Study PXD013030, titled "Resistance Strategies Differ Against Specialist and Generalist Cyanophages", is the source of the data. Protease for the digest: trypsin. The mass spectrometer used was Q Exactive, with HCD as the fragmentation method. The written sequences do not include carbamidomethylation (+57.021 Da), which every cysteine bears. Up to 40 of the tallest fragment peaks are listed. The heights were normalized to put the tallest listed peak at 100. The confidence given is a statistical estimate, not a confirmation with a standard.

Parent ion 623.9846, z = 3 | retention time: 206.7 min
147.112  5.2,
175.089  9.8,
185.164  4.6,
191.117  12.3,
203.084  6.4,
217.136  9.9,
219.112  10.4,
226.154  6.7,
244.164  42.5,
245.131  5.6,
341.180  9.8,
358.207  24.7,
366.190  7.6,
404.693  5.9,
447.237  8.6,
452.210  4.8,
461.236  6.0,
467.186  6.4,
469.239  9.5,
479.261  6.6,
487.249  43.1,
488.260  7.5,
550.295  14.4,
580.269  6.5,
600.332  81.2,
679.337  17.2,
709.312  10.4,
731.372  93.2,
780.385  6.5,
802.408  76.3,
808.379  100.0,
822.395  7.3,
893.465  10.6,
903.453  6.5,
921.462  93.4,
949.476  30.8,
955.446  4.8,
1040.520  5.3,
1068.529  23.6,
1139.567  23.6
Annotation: y1 +K at 147.112; y2 +P at 244.164; y3 +N at 358.207; y4 +E at 487.249; y5 +I at 600.332; y6 +M at 731.372; y6^2+ at 366.190; y7 +A at 802.408; y8 +F at 949.476; b4 at 479.261; b5 +A at 550.295; b6 +E at 679.337; b7 +E at 808.379; b7^2+ at 404.693; b8 +I at 921.462; b8^2+ at 461.236; b9 +F at 1068.529; b10 +A at 1139.567; y2-H2O at 226.154; y3-NH3 at 341.180; y4-H2O at 469.239; b8-H2O at 903.453; a2 at 185.164; a7 at 780.385; a8 at 893.465; internal AM-CO at 175.089; internal FA-CO at 191.117; internal AM at 203.084; internal MI-CO at 217.136; internal FA at 219.112; internal MI at 245.131; internal EHAE at 467.186
Call: VLEHAEEIFAMIENPK
Confidence: 0.99
Also possible: none in contention
Calculated monoisotopic mass: 1868.9342 Da | Cleavages seen: 12 of 15